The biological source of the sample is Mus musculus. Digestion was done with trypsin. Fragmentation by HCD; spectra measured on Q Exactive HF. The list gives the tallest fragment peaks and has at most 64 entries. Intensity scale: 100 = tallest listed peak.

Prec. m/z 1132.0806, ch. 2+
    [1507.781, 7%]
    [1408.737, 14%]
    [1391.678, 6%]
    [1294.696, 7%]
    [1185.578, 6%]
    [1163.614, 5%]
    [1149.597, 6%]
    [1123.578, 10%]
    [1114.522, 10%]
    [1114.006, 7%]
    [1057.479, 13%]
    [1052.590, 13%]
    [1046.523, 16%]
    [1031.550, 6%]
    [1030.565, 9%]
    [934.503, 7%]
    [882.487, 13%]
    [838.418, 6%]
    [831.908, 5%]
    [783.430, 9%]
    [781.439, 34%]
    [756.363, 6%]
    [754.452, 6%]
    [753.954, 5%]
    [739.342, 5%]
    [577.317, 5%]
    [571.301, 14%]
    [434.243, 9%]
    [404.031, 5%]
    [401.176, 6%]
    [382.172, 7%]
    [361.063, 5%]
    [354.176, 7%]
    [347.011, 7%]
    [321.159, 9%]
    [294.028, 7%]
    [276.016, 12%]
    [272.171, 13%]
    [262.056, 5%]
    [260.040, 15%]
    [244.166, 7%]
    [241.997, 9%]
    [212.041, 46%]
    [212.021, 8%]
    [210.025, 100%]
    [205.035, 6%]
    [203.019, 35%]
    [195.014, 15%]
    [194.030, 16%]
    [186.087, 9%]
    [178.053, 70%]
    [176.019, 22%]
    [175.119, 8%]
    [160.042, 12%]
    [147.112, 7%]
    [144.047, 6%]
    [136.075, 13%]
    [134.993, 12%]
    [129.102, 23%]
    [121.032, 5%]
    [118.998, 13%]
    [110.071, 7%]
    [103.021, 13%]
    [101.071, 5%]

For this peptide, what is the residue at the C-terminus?
Residue: lysine (K).

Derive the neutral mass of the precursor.
Take the m/z, subtract 1.00728, multiply what remains by 2, and you get 2262.147 Da.

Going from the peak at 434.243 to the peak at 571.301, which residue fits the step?
The distance between the peaks is 137.058, which fits the residue mass of histidine (H), 137.059.

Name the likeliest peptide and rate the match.
NASAGLNQVNNQGLTPLHLACK, probability 99%

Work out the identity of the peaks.
m/z 147.112: y1
m/z 321.159: y3
m/z 434.243: y4
m/z 571.301: y5
m/z 781.439: y7
m/z 882.487: y8
m/z 1052.590: y10
m/z 1294.696: y12
m/z 1408.737: y13
m/z 186.087: b2
m/z 401.176: b5
m/z 756.363: b8
m/z 129.102: y1-H2O
m/z 1163.614: y11-NH3
m/z 739.342: b8-NH3
m/z 1123.578: precursor-NH3^2
m/z 101.071: Imm-Q
m/z 110.071: Imm-H

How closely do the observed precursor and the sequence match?
The calculated m/z comes out at 1132.0842, for an error of -3.2 ppm.

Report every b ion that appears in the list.
b2, b5 and b8.

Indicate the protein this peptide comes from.
85/88 kDa calcium-independent phospholipase A2 (Pla2g6, P97819), residues 208 to 229.

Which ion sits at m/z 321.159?
The ion y3 accounts for m/z 321.159: the last 3 residues (ACK), charge 1+.